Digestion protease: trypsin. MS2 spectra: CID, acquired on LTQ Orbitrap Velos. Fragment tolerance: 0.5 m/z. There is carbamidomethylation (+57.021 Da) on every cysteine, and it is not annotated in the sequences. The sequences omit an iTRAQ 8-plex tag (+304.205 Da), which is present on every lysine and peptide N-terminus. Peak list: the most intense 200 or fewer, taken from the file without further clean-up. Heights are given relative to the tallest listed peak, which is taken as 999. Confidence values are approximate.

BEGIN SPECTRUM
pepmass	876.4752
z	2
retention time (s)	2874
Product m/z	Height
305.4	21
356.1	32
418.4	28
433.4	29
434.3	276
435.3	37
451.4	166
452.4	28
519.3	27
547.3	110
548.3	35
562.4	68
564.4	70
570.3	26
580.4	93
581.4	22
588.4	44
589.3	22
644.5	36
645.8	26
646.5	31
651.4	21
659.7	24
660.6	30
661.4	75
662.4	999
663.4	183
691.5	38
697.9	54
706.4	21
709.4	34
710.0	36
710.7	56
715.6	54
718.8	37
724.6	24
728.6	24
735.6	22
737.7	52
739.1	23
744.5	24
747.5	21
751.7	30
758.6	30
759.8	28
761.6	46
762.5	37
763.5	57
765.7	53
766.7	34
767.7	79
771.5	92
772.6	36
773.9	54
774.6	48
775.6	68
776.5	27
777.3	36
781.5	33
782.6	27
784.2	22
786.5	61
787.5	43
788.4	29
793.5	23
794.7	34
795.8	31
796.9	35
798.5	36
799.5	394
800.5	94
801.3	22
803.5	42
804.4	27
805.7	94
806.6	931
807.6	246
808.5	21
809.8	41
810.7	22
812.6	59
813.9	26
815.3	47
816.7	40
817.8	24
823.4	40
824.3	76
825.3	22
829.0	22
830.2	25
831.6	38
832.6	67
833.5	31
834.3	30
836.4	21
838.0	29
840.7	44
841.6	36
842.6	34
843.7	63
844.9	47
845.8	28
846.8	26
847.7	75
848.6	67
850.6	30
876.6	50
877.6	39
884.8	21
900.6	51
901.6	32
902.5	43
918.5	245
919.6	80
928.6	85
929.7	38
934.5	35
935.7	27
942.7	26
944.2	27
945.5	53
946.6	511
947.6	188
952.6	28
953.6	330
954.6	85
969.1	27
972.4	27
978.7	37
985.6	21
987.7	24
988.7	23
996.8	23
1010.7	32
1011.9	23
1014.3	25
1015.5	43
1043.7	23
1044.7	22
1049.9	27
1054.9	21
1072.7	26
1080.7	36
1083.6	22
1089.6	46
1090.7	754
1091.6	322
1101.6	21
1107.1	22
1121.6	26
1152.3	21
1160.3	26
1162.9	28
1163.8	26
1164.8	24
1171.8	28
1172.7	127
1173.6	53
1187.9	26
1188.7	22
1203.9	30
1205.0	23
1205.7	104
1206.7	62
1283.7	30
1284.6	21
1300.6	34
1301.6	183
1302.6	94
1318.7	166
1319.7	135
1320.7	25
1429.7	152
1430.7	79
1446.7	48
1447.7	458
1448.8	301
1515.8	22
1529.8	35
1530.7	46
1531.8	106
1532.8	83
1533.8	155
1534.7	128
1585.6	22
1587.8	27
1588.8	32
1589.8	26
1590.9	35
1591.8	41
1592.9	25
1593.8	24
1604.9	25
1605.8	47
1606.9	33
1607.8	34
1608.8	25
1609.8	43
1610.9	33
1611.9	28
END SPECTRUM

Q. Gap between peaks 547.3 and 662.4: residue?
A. The distance between the peaks is 115.1, which fits the residue mass of aspartate (D), 115.0.

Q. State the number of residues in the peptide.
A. The peptide has 9 residues.

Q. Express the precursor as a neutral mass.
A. Applying (m/z − 1.00728) × 2 yields 1750.936 Da.

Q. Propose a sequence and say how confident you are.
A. ELDHFPEEK
How sure: 0.99

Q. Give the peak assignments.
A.
433.4	y1-H2O
434.3	b1
435.3	b1 iso1
451.4	y1
452.4	y1 iso1
547.3	b2
548.3	b2 iso1
562.4	y2-H2O
580.4	y2
581.4	y2 iso1
644.5	b3-H2O
662.4	b3
663.4	b3 iso1
709.4	y3
781.5	b4-H2O
799.5	b4
800.5	b4 iso1
806.6	y4
807.6	y4 iso1
918.5	a5
928.6	b5-H2O
929.7	b5-H2O iso1
946.6	b5
947.6	b5 iso1
953.6	y5
954.6	y5 iso1
1090.7	y6
1091.6	y6 iso1
1172.7	b7
1173.6	b7 iso1
1205.7	y7
1206.7	y7 iso1
1283.7	b8-H2O
1284.6	b8-H2O iso1
1301.6	b8
1302.6	b8 iso1
1318.7	y8
1319.7	y8 iso1

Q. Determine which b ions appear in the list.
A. b1, b2, b3, b4, b5, b7 and b8.

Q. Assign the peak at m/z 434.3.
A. The peak at m/z 434.3 is the ion b1, which here means the first residue (E), charge 1+.